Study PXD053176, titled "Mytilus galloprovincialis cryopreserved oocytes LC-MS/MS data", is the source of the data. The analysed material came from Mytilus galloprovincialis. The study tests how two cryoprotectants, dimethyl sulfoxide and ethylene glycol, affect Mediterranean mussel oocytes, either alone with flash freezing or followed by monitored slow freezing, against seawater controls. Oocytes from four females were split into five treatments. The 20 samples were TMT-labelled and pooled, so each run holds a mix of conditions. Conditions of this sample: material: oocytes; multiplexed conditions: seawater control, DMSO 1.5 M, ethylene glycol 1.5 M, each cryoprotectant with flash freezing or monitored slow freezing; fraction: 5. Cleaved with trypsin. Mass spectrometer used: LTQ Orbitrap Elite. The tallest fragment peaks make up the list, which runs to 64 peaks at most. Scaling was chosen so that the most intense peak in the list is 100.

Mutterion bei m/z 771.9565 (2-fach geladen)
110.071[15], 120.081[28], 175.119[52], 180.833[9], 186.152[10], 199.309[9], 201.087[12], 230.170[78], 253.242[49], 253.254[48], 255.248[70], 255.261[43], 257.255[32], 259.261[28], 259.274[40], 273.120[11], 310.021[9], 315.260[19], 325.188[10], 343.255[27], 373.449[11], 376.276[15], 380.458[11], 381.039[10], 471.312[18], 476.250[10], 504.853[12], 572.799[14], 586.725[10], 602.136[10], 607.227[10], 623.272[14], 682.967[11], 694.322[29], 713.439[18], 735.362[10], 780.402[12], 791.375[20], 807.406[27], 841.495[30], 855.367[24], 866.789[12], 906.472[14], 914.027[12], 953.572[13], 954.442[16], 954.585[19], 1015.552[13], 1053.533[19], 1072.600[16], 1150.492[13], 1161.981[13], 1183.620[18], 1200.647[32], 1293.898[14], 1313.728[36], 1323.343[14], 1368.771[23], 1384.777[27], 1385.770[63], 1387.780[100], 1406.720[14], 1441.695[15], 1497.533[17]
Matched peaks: y1 +R = 175.119; y4 +SVD = 476.250; y9 = 1072.600; y10 +Q = 1200.647; b1 +[TMT6plex]-L = 343.255; b2 +Q = 471.312; b4 +LE = 713.439; b5 +Q = 841.495; b6 +L = 954.585; b10 = 1368.771; y2-NH3 = 273.120; y10-NH3 = 1183.620; a1 = 315.260; whole tag = 230.170
Hits:
* [TMT6plex]-LQLEQLLSVDR [0.99]
Mass error: +0.3 ppm | Intensity explained: 26% | Backbone bonds with an ion: 7 of 10 | Organism: Mytilus galloprovincialis